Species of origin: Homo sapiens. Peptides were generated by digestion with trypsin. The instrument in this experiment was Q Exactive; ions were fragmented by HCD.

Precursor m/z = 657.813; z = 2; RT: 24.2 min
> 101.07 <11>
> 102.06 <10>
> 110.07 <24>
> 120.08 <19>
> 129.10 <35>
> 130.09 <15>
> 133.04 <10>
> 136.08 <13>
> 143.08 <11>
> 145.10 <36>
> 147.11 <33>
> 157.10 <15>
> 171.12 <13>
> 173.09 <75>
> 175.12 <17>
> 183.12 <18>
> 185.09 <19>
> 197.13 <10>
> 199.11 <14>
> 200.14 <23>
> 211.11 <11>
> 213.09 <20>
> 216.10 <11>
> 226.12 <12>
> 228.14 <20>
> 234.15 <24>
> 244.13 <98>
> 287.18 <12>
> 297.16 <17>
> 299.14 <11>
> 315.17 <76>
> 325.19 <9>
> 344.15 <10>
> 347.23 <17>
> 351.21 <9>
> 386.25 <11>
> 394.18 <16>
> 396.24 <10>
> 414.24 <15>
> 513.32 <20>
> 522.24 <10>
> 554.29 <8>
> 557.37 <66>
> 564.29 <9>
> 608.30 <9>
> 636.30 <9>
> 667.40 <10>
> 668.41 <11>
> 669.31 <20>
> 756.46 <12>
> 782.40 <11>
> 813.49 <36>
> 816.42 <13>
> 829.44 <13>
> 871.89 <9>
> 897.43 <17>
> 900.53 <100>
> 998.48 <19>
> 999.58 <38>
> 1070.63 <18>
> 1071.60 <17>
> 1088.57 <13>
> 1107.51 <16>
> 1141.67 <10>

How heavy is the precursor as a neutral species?
Using (m/z − 1.00728) × 2, the mass is 1313.611 Da.

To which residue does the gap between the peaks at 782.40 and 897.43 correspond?
The difference is 115.03, which corresponds to aspartate (D), residue mass 115.03.

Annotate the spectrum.
y1-H2O	129.10
y1	147.11
y2	234.15
y5	669.31
imm. F	120.08
y8	998.48
y7	897.43
y3	394.18
y1-NH3	130.09
b3	216.10
y6	782.40
imm. Q	101.07
b4-H2O	299.14
imm. C(cam)	133.04
y4	522.24

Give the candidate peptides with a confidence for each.
  GGTTTDLFQC(+57.02)SK: 0.99

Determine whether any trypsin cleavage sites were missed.
No site was missed.

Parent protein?
Transcription elongation factor A protein 3 (TCEA3, O75764), residues 301 to 312.

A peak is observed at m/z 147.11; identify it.
mz=147.11; ion=y1; description=the last residue (K), charge 1+